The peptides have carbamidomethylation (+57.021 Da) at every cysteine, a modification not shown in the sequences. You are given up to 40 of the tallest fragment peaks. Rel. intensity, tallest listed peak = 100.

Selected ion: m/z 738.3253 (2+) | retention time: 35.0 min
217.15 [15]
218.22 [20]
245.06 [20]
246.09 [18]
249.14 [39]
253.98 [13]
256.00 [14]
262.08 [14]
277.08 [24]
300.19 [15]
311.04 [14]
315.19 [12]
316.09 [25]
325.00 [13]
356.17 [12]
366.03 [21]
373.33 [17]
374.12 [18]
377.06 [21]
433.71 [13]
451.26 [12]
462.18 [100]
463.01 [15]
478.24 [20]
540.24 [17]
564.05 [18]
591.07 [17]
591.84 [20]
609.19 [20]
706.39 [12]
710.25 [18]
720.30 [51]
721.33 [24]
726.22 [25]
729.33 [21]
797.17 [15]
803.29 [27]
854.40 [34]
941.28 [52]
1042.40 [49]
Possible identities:
1. ATTCTSGAWYMAR (secure)
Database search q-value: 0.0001 | Species: Bacillus subtilis | Measured neutral mass: 1474.636 Da | Order not shown by the fragments: A1-C4, M11-R13
Annotated peaks: 246.09 is y2+ or a3+, 256.00 is b3-H2O+, 377.06 is y3+, 462.18 is y8-H2O++, 540.24 is y4+, 726.22 is y5+, 729.33 is p-H2O++, 797.17 is y6+, 854.40 is y7+, 941.28 is y8+, 1042.40 is y9+

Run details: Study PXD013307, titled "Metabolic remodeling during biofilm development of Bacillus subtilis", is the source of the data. The biological source of the sample is Bacillus subtilis subsp. subtilis NCIB 3610 = ATCC 6051 = DSM 10. Experimental condition: strain: NCIB 3610; material: pellicle biofilm cells; time: 32 h. Digest: trypsin. The fragmentation method was HCD. Fragments were measured at unit resolution, so match them within 0.5 m/z.